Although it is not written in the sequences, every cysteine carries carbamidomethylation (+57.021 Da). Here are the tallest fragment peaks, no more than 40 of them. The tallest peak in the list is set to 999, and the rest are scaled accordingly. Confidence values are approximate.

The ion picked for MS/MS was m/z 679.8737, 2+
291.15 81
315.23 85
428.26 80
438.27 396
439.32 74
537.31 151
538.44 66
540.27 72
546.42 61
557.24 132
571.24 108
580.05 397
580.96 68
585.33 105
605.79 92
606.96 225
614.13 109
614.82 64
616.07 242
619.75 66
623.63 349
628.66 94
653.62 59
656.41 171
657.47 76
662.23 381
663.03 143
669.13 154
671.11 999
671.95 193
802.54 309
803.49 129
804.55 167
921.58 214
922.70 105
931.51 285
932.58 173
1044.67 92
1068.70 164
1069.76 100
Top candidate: LSNLEKHVFGSK
Confidence: 0.99
Could also be: -
PTMs: none
Formula: C61H99N17O18
Calculated mass: 1357.7354 Da
Precursor mass error: -1.9 ppm
Explained intensity: 71%
Cleavages seen: 9 of 11
Taxon: Bacillus subtilis
Observed mass: 1357.733 Da
Stretches of unproven order: K6-H7, G10-S11
Peak identities:
y3: 291.15
b3: 315.23
b4: 428.26
y4: 438.27
y4 M+1: 439.32
y5: 537.31
y5 M+1: 538.44
b5-NH3: 540.27
b5: 557.24
y10²⁺: 580.05
b11²⁺: 606.96
y11²⁺: 623.63
y6-H2O: 656.41
precursor-H2O²⁺: 671.11
y7: 802.54
y7 M+1: 803.49
b7-H2O: 804.55
b8: 921.58
b8 M+1: 922.70
y8: 931.51
y8 M+1: 932.58
y9: 1044.67
b9: 1068.70
b9 M+1: 1069.76

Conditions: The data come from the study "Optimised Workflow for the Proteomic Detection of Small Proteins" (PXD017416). Sample: Bacillus subtilis subsp. subtilis str. 168. Sample details: strain: 168 trp+; material: cells (intracellular proteins); extract: Arg-C digest; method: LTQ Orbitrap Elite, CID. Fragmentation: CID. Low-resolution MS/MS; allow 0.5 m/z on fragment masses.